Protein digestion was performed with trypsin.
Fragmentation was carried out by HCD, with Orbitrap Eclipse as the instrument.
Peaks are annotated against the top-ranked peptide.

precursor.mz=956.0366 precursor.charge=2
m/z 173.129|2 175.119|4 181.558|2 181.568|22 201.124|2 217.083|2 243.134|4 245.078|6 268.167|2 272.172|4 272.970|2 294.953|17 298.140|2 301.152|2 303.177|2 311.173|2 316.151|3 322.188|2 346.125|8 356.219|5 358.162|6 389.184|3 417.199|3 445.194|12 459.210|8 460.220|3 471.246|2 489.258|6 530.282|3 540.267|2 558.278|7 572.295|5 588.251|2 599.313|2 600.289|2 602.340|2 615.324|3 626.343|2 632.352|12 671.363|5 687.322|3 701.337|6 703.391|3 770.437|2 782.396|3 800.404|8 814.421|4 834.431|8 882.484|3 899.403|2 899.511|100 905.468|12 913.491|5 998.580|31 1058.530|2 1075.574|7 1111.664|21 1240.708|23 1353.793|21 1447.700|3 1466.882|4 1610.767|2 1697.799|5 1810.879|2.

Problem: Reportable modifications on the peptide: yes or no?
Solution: Yes, modified as follows: acetylation on K11.

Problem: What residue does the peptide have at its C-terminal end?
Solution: Arginine, i.e. R.

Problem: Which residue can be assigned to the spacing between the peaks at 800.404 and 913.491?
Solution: That is a gap of 113.087, so it matches leucine or isoleucine (L/I) (residue mass 113.084).

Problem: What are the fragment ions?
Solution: 175.12 = y1; 322.19 = y2; 632.35 = y5; 899.51 = y7; 998.58 = y8; 1111.66 = y9; 1240.71 = y10; 1353.79 = y11; 1466.88 = y12; 201.12 = b2; 316.15 = b3; 445.19 = b4; 558.28 = b5; 671.36 = b6; 800.40 = b7; 913.49 = b8; 615.32 = y5-NH3; 882.48 = y7-NH3; 298.14 = b3-H2O; 540.27 = b5-H2O; 782.40 = b7-H2O; 173.13 = a2; 417.20 = a4; 530.28 = a5; 217.08 = TD internal; 243.13 = EI internal; 245.08 = DE internal; 268.17 = PK(+42.01) internal; 311.17 = PNV internal; 346.13 = TDE internal; 356.22 = EIL internal; 358.16 = DEI internal; 459.21 = TDEI internal; 471.25 = DEIL internal

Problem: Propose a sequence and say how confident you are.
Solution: VTDEILELVPK(+42.01)PNVFR - 99%

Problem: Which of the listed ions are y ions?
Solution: y1, y2, y5, y7, y8, y9, y10, y11 and y12.

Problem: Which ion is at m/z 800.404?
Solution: Identity of m/z 800.404: b7 - the first 7 residues (VTDEILE), charge 1+.